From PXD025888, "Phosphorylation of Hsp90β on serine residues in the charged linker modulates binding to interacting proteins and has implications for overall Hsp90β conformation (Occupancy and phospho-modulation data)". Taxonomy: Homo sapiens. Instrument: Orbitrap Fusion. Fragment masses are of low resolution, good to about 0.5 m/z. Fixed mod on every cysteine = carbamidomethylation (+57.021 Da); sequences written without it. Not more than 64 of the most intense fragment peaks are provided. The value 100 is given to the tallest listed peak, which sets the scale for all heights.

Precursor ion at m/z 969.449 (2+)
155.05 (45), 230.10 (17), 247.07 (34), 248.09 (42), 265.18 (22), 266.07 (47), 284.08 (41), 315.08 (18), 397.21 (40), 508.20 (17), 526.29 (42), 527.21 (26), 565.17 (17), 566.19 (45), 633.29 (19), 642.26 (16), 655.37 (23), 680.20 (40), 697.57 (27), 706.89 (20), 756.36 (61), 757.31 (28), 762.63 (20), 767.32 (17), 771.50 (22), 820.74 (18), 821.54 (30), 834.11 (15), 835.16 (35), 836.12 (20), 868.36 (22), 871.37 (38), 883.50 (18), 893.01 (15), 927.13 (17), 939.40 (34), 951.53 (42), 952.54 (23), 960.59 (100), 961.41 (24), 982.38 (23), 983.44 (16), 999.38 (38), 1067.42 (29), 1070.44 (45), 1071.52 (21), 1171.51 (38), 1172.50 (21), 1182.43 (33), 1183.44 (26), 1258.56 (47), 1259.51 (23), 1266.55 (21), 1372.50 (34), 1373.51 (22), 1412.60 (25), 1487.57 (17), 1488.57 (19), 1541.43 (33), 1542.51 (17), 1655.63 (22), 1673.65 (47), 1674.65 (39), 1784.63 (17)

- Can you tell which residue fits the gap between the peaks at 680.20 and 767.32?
  The gap amounts to 87.12; the matching residue is serine (S) at residue mass 87.03.

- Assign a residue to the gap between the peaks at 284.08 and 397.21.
  The spacing comes out at 113.13. That corresponds to leucine or isoleucine (L/I), residue mass 113.08.

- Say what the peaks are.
  y1 155.05
y2 284.08
y3 397.21
y4 526.29
y5 655.37
y6 756.36
y7 871.37
y8 999.38
y9 1070.44
y10 1171.51
y11 1258.56
y12 1372.50
y13 1487.57
y15 1673.65
b2 265.18
b5 566.19
b6 680.20
b7 767.32
b8 868.36
b9 939.40
b10 1067.42
b11 1182.43
b12++ 642.26
b13 1412.60
b13++ 706.89
b14 1541.43
b14++ 771.50
y2-H2O 266.07
y4-H2O 508.20
y8-NH3 982.38
y15-H2O 1655.63
y16-NH3 1784.63
b2-H2O 247.07
b2-NH3 248.09
b12-NH3 1266.55
prec-H2O++ 960.59
y6 isotope 757.31
y8-NH3 isotope 983.44
y9 isotope 1071.52
y10 isotope 1172.50
b11 isotope 1183.44
y11 isotope 1259.51
y12 isotope 1373.51
y13 isotope 1488.57
b14 isotope 1542.51
y15 isotope 1674.65

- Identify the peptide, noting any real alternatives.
  * K(+8)QGEDNSTAQDTEELEK(+8), 99%

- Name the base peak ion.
  The ion prec-H2O++ accounts for m/z 960.59: the whole peptide after loss of water.

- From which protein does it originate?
  Protein LYRIC (MTDH, Q86UE4), residues 451 to 467.

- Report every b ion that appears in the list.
  b2, b5, b6, b7, b8, b9, b10, b11, b12, b13 and b14.